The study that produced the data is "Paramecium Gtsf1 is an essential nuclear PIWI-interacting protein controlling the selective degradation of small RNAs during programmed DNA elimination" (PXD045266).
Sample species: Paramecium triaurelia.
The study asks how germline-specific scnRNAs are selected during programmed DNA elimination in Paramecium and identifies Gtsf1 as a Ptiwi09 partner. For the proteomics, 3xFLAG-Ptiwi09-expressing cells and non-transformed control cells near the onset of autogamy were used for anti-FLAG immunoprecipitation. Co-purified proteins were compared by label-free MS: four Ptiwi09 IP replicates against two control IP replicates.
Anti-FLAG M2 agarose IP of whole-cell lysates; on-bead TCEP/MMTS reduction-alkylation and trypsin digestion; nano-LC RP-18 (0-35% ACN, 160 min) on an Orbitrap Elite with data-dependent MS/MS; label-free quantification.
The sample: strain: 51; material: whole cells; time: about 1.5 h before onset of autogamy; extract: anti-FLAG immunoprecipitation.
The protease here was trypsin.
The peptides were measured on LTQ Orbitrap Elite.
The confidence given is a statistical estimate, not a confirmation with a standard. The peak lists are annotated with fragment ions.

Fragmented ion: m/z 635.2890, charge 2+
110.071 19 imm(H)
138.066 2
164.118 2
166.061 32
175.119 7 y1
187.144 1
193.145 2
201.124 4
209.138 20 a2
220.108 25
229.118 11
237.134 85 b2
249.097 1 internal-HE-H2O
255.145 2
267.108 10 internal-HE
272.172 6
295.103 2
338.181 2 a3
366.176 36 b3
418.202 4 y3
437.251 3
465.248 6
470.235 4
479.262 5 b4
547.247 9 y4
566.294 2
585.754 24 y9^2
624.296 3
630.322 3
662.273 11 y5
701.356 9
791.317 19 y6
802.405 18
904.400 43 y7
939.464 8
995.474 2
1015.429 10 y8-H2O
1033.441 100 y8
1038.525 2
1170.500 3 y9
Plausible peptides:
1) VHELEDENER (firm, 99%)
Modified residues: none; Molecular formula: C51H80N16O22; Monoisotopic mass: 1268.5633 Da; Mass error: +0.1 ppm; Explained intensity: 73%; Cleavages seen: 8 of 9; Stretches of unproven order: N8-E9